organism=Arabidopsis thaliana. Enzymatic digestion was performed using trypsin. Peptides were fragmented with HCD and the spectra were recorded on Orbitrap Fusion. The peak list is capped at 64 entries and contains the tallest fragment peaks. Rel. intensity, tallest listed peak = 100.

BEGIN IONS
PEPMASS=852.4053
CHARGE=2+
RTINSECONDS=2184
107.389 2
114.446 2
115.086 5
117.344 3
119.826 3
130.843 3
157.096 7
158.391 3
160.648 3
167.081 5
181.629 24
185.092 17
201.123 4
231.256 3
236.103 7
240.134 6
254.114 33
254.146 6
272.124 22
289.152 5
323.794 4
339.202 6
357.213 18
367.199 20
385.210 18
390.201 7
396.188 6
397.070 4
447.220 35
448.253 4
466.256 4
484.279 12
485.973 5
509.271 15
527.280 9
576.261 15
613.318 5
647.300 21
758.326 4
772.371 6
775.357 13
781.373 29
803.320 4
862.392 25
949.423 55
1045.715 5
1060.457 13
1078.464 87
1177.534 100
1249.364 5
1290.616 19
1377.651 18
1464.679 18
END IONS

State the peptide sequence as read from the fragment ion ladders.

The precursor, m/z 852.4053 with charge state 2+, has neutral mass 1702.796 Da.

y series, reading in from the C-terminus, initial value water plus a proton (19.018):
y? 390.201: +371.183 = an unresolved gap
y? 447.220: +57.019 = G
y? 576.261: +129.041 = E
y? 647.300: +71.039 = A
y? 775.357: +128.057 = Q
y? 862.392: +87.035 = S
y? 949.423: +87.031 = S
y? 1078.464: +129.041 = E
y? 1177.534: +99.070 = V
y? 1290.616: +113.082 = L/I
y? 1377.651: +87.035 = S
y? 1464.679: +87.028 = S
Step from the final y ion to the whole peptide (MH+): 239.12 = an unresolved gap

With a proton (1.007) as the starting point, the b ladder from the N-terminus reads:
b? 240.134: +239.127 = an unresolved gap
b? 527.280: +287.146 = possibly M + R, or T + W

Sequence with mass gaps: <gap 239.127>SSLVESSQAEG<gap 371.183>. Read L as L or I.

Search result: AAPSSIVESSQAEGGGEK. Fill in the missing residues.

The gap of 239.127 is AAP, calculated 239.127.
The gap of 371.183 is GGEK, calculated 371.180.
Whole peptide: calculated 1702.801 Da, measured 1702.796.

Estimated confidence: 0.99
Peak identities:
115.086: a2
157.096: int(PS-CO)
167.081: int(PS-H2O)
185.092: int(PS)
201.123: int(SI)
240.134: b3
254.114: int(PSS-H2O)
272.124: int(PSS)
385.210: int(PSSI)
390.201: y4
396.188: b5-H2O
447.220: y5
484.279: int(PSSIV)
509.271: b6-H2O
527.280: b6
576.261: y6
613.318: int(PSSIVE)
647.300: y7
758.326: y8-NH3
772.371: y16-H2O^2
775.357: y8
781.373: y16^2
862.392: y9
949.423: y10
1060.457: y11-H2O
1078.464: y11
1177.534: y12
1290.616: y13
1377.651: y14
1464.679: y15